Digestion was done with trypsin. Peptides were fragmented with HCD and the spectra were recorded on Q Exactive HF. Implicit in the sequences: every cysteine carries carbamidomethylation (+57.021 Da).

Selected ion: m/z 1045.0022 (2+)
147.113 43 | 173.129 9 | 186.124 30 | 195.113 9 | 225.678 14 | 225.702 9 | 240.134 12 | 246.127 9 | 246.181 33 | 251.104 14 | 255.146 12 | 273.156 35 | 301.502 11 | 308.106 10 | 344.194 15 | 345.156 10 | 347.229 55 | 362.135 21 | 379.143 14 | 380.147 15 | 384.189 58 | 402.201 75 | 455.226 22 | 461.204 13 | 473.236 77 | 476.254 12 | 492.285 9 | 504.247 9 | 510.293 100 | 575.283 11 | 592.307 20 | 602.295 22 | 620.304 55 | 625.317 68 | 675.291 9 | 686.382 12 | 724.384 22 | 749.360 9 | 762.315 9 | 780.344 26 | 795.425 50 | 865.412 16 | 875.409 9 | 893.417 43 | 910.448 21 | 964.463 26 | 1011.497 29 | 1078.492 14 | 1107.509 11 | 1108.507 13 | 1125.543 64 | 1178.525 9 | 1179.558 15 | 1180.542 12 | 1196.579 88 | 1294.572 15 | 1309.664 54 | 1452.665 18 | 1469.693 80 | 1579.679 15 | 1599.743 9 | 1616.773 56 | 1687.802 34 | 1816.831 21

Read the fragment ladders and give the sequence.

The precursor m/z of 1045.0022 at charge 2+ translates to a neutral mass of 2087.990 Da.

Here is the y series, read from the C-terminus and starting from water plus a proton (19.018):
y1 147.113: +128.095 = K
y2 246.181: +99.068 = V
y3 347.229: +101.048 = T
y4 510.293: +163.064 = Y
y5 625.317: +115.024 = D
y6 724.384: +99.067 = V
y7 795.425: +71.041 = A
y8 910.448: +115.023 = D
y9 1011.497: +101.049 = T
y10 1125.543: +114.046 = N
y11 1196.579: +71.036 = A
y12 1309.664: +113.085 = L/I
y13 1469.693: +160.029 = C(+57.02)
y14 1616.773: +147.080 = F
y15 1687.802: +71.029 = A
y16 1816.831: +129.029 = E
What is left from the last y ion to MH+: 272.17 = a stretch of undetermined residues

The b ions, taken from the N-terminus, build up from a proton (1.007):
b ion 273.156: +272.149 = a stretch of undetermined residues
b ion 402.201: +129.045 = E
b ion 473.236: +71.035 = A
b ion 620.304: +147.068 = F
b ion 893.417: +273.113 = a gap that may be C(+57.02) + L/I, or S + W (this step gives no order)
b ion 964.463: +71.046 = A
b ion 1078.492: +114.029 = N
b ion 1294.572: +216.080 = a gap that may be D + T, or E + S (this step gives no order)

What the steps support is <gap 272.149>EAFCLANTDAVDYTVK; they leave the rest open. Each L may be isoleucine.

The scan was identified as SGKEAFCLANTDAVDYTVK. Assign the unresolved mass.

272.149 Da is SGK, whose residues add up to 272.148.
Peptide mass: 2087.983 Da (calculated).

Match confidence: secure
Fragment ions:
| m/z | ion |
|---|---|
| 147.113 | y1 |
| 186.124 | internal-GK |
| 246.181 | y2 |
| 255.146 | b3-H2O |
| 273.156 | b3 |
| 308.106 | internal-FC |
| 347.229 | y3 |
| 362.135 | internal-DYT-H2O |
| 379.143 | internal-AFC |
| 380.147 | internal-DYT |
| 384.189 | b4-H2O |
| 402.201 | b4 |
| 455.226 | b5-H2O |
| 473.236 | b5 |
| 476.254 | internal-KEAF |
| 492.285 | y4-H2O |
| 510.293 | y4 |
| 592.307 | a6 |
| 602.295 | b6-H2O |
| 620.304 | b6 |
| 625.317 | y5 |
| 724.384 | y6 |
| 795.425 | y7 |
| 875.409 | b8-H2O |
| 893.417 | b8 |
| 910.448 | y8 |
| 964.463 | b9 |
| 1011.497 | y9 |
| 1078.492 | b10 |
| 1108.507 | y10-NH3 |
| 1125.543 | y10 |
| 1196.579 | y11 |
| 1294.572 | b12 |
| 1309.664 | y12 |
| 1452.665 | y13-NH3 |
| 1469.693 | y13 |
| 1599.743 | y14-NH3 |
| 1616.773 | y14 |
| 1687.802 | y15 |
| 1816.831 | y16 |